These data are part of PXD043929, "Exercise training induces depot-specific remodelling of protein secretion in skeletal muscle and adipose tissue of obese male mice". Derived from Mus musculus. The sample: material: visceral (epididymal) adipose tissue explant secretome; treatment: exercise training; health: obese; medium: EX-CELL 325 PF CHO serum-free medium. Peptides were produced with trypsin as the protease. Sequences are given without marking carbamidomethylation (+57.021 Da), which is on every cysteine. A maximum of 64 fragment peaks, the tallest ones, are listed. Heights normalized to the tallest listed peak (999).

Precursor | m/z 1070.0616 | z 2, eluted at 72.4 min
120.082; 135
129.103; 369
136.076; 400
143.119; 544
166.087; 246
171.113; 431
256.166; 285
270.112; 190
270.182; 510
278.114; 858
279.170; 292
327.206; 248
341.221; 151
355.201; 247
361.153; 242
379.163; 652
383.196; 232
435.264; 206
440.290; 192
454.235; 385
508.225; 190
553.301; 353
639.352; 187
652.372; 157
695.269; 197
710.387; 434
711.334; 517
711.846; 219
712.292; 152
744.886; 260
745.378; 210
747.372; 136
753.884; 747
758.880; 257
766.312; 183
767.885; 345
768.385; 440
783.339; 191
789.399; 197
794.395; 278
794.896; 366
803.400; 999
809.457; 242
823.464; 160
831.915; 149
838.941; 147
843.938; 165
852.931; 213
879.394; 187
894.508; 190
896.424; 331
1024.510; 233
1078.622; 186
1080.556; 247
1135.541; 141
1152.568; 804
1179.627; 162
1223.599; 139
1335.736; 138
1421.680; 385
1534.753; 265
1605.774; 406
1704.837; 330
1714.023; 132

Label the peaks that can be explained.
y1 +F 166.09
y2 +I 279.17
y4 +VG 435.26
b2 +YN 278.11
b3 +T 379.16
b6 +FGE 712.29
b7 +A 783.34
b8 +L 896.42
b9 +K 1024.51
b10 +Q 1152.57
b13 +PDG 1421.68
b13(2+) 711.33
b14 +I 1534.75
b14(2+) 767.89
b15 +A 1605.77
b15(2+) 803.40
b16 +V 1704.84
b16(2+) 852.93
b3-18 361.15
b4-18 508.23
b6-17 695.27
b7-17 766.31
b8-17 879.39
b10-17 1135.54
b14-18(2+) 758.88
b15-18(2+) 794.40
b15-17(2+) 794.90
b16-18(2+) 843.94
internal GI-28 143.12
internal GI 171.11
internal VVG 256.17
internal AVV 270.18
internal GIAV 341.22
internal PDGI 383.20
internal PDGIAV 553.30
imm F 120.08
imm Y 136.08
b14(2+) iso1 768.39

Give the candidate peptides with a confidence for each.
YNTFGEALKQPDGIAVVGIF
Confidence: very strong